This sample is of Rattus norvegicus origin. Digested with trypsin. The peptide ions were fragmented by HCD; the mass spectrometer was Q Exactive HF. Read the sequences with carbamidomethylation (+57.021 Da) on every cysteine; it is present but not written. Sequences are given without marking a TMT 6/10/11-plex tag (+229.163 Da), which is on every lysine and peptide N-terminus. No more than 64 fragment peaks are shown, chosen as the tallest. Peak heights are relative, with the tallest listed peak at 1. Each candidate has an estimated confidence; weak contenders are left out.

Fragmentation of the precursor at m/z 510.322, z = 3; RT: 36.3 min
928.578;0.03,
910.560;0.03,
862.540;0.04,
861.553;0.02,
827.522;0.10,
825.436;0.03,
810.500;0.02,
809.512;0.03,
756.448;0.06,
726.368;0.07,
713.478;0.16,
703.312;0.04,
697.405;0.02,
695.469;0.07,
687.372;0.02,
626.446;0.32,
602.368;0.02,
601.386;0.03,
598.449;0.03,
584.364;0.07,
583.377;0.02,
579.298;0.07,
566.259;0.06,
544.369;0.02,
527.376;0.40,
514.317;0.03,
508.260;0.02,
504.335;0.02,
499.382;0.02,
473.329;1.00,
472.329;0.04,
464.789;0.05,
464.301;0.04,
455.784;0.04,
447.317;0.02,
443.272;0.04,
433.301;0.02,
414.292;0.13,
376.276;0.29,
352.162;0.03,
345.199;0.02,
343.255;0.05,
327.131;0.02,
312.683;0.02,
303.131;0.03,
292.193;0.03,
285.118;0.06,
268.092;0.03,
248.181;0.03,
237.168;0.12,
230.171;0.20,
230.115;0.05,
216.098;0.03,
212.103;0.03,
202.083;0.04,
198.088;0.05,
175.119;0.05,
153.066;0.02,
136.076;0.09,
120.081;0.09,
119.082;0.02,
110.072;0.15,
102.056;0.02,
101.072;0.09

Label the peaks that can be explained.
376.28 y1 +K, 473.33 y2 +P, 237.17 y2^2, 601.39 y3 +Q, 343.26 b1 +L, 414.29 b2 +A, 527.38 b3 +L, 626.45 b4 +V, 713.48 b5 +S, 827.52 b6 +N, 583.38 y3-H2O, 584.36 y3-NH3, 695.47 b5-H2O, 809.51 b6-H2O, 810.50 b6-NH3, 910.56 b7-H2O, 499.38 a3, 598.45 a4, 198.09 internal NT-H2O, 202.08 internal SN, 212.10 internal TQ-H2O, 216.10 internal NT, 230.12 internal TQ, 285.12 internal SNT-H2O, 303.13 internal SNT, 101.07 imm(Q), 230.17 tag ion

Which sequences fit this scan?
  LALVSNTQPK: high, 99%
Further peaks fit a co-eluting peptide: DYAFVHFEDR (3+), giving 175.12 y1, 508.26 b2, 566.26 y4, 579.30 b3, 703.31 y5, 726.37 b4, 825.44 b5